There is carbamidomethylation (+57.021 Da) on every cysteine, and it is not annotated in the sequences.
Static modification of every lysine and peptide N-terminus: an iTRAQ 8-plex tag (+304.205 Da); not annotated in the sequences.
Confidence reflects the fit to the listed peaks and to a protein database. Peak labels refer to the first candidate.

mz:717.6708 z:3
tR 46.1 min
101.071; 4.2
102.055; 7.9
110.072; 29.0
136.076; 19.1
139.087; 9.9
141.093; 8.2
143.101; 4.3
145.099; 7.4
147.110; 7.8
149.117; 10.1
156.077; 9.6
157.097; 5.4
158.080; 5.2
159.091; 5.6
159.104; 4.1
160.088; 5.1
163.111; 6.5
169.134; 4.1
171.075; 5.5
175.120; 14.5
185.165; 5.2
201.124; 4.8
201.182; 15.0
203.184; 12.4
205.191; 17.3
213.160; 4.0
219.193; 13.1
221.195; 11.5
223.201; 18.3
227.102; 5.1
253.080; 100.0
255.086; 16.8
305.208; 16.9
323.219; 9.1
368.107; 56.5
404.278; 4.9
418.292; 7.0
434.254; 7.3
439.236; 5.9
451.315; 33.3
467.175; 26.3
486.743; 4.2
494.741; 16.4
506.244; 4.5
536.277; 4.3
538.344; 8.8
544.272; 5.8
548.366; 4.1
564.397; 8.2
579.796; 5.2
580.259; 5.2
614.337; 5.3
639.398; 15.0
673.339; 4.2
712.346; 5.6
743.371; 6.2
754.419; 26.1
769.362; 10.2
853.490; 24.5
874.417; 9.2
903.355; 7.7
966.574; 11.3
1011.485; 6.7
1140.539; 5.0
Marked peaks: {"102.055": "immonium E", "110.072": "immonium H", "136.076": "immonium Y", "175.120": "y1+", "434.254": "b1+", "506.244": "y7++", "614.337": "y4+", "712.346": "b3+", "743.371": "y5+", "769.362": "b4+", "874.417": "y6+", "1011.485": "b6+", "1140.539": "b7+"}
Matches:
1. EYDGIEEHMEYYIR: 99%
Monoisotopic mass: 2149.9933 Da
Matched intensity: 17%
Organism: Penaeus vannamei
Observed mass: 2149.991 Da
Order not shown by the fragments: Y2-D3, I5-E6, Y11-I13

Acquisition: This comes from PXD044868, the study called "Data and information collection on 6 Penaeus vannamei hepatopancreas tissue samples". The sample material stems from Penaeus vannamei. The sample: material: hepatopancreas; treatment: white spot syndrome virus infection; time: 12 h post infection. The digestion used trypsin. What were the spectra measured on? Q Exactive HF.